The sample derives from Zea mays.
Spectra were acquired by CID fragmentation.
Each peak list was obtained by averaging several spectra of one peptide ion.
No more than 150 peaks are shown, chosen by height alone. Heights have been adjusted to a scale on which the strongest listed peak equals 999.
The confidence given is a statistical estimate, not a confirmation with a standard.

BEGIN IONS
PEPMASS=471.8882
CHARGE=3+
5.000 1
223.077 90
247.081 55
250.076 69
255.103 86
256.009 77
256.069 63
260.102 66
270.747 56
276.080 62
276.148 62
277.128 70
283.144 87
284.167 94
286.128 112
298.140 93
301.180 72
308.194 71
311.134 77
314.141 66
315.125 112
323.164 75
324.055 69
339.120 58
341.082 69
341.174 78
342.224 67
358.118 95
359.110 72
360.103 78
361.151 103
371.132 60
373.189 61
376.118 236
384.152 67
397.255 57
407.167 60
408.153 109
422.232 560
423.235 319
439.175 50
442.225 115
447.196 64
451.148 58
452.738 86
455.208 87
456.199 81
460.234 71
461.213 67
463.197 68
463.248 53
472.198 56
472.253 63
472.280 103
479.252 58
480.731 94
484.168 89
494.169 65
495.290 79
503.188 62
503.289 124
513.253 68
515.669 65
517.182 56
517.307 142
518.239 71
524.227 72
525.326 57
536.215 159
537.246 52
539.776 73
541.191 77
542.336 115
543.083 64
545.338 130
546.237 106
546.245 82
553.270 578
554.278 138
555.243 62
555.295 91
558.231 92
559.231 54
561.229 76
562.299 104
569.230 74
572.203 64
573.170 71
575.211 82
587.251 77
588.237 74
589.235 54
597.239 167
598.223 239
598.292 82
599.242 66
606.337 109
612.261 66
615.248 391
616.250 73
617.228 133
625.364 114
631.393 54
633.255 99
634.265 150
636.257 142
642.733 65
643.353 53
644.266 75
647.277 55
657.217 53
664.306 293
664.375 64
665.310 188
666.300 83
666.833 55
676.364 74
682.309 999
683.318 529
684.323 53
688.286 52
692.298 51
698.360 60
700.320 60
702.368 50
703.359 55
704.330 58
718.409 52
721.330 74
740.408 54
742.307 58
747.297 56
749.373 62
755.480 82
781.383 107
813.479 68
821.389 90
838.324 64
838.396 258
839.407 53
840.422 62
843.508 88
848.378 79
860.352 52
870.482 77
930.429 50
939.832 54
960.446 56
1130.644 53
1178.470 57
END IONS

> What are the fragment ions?
a2 (247.08); int. C[+57.0215]TV (361.15); b3 (376.12); int. MFQ (407.17); int. EMF (408.15); y3 (422.23); y3 isotope (423.24); int. EMFQ (536.22); y4 (553.27); y4 isotope (554.28); b6-H2O (615.25); b6-H2O isotope (616.25); b6 (633.26); y5-H2O (664.31); y5-H2O isotope (665.31); y5 (682.31); y5 isotope (683.32); y5 2nd isotope (684.32); y6 (781.38); y7 (838.40); y7 isotope (839.41)

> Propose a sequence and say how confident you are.
NC[+57.0215]TVTGVEMFQK [secure]